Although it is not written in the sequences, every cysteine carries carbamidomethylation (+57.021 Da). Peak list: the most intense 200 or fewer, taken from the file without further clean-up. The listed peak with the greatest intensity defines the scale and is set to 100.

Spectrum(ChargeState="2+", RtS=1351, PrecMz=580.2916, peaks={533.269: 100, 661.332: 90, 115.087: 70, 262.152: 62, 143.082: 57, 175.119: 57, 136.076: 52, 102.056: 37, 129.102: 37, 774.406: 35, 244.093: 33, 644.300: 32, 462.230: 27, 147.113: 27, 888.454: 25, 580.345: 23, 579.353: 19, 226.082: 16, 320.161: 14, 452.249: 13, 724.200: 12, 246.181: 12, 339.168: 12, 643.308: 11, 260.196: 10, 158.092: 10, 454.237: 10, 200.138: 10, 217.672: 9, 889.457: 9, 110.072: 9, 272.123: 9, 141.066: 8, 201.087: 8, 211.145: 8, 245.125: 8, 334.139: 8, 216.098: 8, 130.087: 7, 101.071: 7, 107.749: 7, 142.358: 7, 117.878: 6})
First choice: AAENLQAAESR
Confidence: 0.99
Alternative assignments: n/a
Modified residues: none
Formula: C46H78N16O19
Precursor mass error: +4.9 ppm
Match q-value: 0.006
Neutral mass: 1158.569 Da
Cleavage: one end was not made by the enzyme
Order not shown by the fragments: A8-E9
Peak assignments:
101.071: imm Q
102.056: imm E
115.087: a2
143.082: b2
158.092: y1-NH3
175.119: y1
201.087: int AE
216.098: int EN-CO
226.082: int EN-H2O
244.093: int EN
245.125: y2-NH3
262.152: y2
272.123: b3
462.230: y4
533.269: y5
643.308: y6-H2O
644.300: y6-NH3
661.332: y6
774.406: y7
888.454: y8
889.457: y8 iso1

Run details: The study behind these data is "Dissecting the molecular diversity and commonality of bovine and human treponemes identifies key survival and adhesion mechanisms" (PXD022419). For digestion, trypsin was used. What were the spectra measured on? Q Exactive.